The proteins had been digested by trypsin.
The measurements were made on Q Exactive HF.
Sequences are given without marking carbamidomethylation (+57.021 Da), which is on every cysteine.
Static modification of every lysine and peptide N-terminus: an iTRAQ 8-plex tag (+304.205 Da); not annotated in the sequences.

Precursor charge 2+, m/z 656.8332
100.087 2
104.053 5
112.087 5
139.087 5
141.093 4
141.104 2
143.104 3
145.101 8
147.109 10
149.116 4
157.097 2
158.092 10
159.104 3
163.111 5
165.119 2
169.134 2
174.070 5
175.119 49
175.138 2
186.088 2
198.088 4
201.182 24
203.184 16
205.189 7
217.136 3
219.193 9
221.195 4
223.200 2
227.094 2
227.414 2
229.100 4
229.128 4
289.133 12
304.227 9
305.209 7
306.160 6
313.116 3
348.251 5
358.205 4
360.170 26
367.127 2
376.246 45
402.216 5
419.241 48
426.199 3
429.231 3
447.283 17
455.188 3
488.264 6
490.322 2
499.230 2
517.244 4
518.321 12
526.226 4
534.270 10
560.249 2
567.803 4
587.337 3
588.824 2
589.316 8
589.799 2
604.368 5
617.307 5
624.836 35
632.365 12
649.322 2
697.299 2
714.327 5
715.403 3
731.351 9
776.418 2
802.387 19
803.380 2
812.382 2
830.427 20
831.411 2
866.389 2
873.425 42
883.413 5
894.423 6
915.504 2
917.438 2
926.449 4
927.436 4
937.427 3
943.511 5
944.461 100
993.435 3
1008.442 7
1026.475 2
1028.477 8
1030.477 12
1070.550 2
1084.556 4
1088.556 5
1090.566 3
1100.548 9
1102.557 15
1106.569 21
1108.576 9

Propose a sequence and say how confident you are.
AAANM[Oxidation]DLMR
Reliability: very high

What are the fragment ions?
104.05 (M immonium), 112.09 (R-NH3 immonium), 158.09 (y1-NH3), 175.12 (y1), 289.13 (y2-NH3), 305.21 (cleaved tag), 306.16 (y2), 348.25 (a1), 376.25 (b1), 402.22 (y3-NH3), 419.24 (y3), 447.28 (b2), 490.32 (a3), 517.24 (y4-NH3), 518.32 (b3), 534.27 (y4), 604.37 (a4), 617.31 (y5-CH4SO), 624.84 (precursor-CH4SO++), 632.37 (b4), 715.40 (b5-CH4SO), 731.35 (y6-CH4SO), 802.39 (y7-CH4SO), 830.43 (b6-CH4SO), 866.39 (y7), 873.43 (y8-CH4SO), 894.42 (b6), 937.43 (y8), 943.51 (b7-CH4SO)

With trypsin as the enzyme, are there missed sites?
No site was missed.

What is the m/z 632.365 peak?
The signal at m/z 632.365 corresponds to b4, namely the first 4 residues (AAAN), charge 1+.

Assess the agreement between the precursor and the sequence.
The m/z should be 656.8364 in theory, so the error is -4.8 ppm.

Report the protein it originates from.
Cytosol aminopeptidase (LAP3, A0A452DVV1), residues 295 to 303; the same sequence is also encoded elsewhere (other genes: 4).